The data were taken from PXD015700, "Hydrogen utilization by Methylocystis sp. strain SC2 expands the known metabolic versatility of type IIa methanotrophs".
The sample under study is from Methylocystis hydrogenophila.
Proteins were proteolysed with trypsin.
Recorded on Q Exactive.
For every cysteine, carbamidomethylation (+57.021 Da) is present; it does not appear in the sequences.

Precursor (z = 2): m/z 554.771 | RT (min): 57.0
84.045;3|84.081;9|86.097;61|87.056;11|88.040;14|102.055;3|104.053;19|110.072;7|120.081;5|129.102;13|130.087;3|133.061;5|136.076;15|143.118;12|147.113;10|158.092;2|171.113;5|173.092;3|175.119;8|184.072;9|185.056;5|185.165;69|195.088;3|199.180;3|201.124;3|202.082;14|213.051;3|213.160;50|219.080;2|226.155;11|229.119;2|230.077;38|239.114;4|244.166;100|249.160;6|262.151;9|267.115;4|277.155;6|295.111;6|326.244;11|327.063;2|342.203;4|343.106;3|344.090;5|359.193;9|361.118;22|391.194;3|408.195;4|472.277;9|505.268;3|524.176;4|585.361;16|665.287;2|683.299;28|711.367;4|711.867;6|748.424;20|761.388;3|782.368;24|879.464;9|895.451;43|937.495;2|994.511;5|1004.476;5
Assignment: NDMYIIDPK
Confidence: high, 99%
Close rivals: none close
PTMs: none
Cleavages seen: 7 of 8
Precursor neutral mass: 1107.527 Da
Order taken from the database: N1-D2
Identified fragments: imm. K-NH3 = 84.081 | imm. L/I = 86.097 | a1 = 87.056 | imm. D = 88.040 | imm. M = 104.053 | y1-H2O = 129.102 | y1-NH3 = 130.087 | imm. Y = 136.076 | y1 = 147.113 | int(ID-CO) = 201.124 | a2 = 202.082 | b2-NH3 = 213.051 | y2-H2O = 226.155 | int(ID) = 229.119 | b2 = 230.077 | y2 = 244.166 | int(YI-CO) = 249.160 | int(MY-CO) = 267.115 | int(YI) = 277.155 | int(MY) = 295.111 | int(IID) = 342.203 | b3-H2O = 343.106 | b3-NH3 = 344.090 | y3 = 359.193 | b3 = 361.118 | int(MYI) = 408.195 | y4 = 472.277 | int(YIID) = 505.268 | b4 = 524.176 | y5 = 585.361 | y6 = 748.424 | y7 = 879.464
Another precursor seems to contribute: LVLVEYESR, charge 2, m/z 554.31; its peaks: y1 = 175.119 | b2 = 213.160 | y2 = 262.151 | b3 = 326.244 | y3 = 391.194 | y5 = 683.299 | y6 = 782.368 | y7 = 895.451